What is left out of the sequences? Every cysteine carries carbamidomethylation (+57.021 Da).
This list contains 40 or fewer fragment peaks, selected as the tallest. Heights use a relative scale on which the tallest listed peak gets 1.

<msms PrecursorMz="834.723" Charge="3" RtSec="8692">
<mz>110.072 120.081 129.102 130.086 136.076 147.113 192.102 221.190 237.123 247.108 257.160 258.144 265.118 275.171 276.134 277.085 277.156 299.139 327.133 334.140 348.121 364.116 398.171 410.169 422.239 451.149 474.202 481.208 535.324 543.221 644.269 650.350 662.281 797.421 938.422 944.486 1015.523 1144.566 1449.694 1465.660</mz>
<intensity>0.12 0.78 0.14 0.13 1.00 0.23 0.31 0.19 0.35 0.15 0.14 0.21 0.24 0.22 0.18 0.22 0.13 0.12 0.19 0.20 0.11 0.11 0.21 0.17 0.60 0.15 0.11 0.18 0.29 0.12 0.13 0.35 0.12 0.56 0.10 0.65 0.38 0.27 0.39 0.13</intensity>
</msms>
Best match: YTSFYYLVSSM(+15.99)EAFFDIFQK (prob. 0.99)
Monoisotopic mass: 2501.1501 Da; Backbone bonds with an ion: 13 of 19; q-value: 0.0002; Organism: Aedes aegypti; Neutral mass: 2501.147 Da
Annotation: {"136.076": "imm. Y", "120.081": "imm. F", "944.486": "y7", "422.239": "y3", "797.421": "y6", "1015.523": "y8", "237.123": "a2", "650.350": "y5", "535.324": "y4", "1144.566": "y9", "265.118": "b2", "147.113": "y1", "277.085": "internal M(+15.99)E", "275.171": "y2", "258.144": "y2-NH3", "398.171": "internal SFY", "334.140": "b3-H2O", "327.133": "internal YY", "481.208": "b4-H2O", "276.134": "internal FQ", "410.169": "internal FFD", "451.149": "internal SSM(+15.99)E", "247.108": "b2-H2O", "129.102": "y1-H2O", "257.160": "y2-H2O", "130.086": "y1-NH3", "1465.660": "y12", "644.269": "b5-H2O", "277.156": "internal YL", "299.139": "internal YY-CO", "662.281": "b5", "364.116": "internal SM(+15.99)E", "348.121": "internal M(+15.99)EA", "474.202": "internal FYY", "938.422": "b7"}

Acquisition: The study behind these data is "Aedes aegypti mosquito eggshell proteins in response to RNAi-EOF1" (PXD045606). In terms of species, the sample is from Aedes aegypti aegypti. Sample conditions: material: eggshell from mature ovarian follicles; extract: 6 M guanidine hydrochloride extraction, gel band; time: 4 days after blood meal. Protease used: trypsin. The data come from Q Exactive Plus.